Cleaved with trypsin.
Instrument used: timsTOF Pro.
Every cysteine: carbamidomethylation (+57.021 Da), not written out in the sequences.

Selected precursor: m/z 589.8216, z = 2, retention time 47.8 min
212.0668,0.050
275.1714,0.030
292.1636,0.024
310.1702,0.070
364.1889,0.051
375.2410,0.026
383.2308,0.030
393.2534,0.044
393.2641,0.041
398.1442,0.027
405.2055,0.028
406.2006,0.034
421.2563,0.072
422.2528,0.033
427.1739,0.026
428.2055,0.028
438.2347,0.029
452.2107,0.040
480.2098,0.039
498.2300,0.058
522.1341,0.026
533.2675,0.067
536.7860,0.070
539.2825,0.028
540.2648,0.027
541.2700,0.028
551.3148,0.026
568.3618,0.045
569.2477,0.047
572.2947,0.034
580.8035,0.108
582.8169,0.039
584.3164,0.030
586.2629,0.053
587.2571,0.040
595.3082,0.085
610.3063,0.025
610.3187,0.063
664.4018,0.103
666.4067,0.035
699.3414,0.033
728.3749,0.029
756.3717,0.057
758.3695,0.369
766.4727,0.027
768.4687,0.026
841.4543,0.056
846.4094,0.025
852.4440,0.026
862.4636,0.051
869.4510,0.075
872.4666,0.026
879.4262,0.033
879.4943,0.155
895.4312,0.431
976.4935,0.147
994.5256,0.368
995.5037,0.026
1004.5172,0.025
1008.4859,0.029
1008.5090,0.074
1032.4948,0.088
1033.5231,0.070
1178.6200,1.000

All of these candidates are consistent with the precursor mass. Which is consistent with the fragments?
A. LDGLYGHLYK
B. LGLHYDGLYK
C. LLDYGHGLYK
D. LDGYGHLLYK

(B)

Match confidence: strong, 90%
Assigned peaks:
292.16 → y2-H2O
310.17 → y2
421.26 → b4
533.27 → y9 2+
580.80 → precursor-H2O 2+
584.32 → b5
595.31 → y5
699.34 → b6
728.37 → a7
756.37 → b7
758.37 → y6
841.45 → a8
869.45 → b8
895.43 → y7
1004.52 → a9
1008.51 → y8
1032.49 → b9
1178.62 → precursor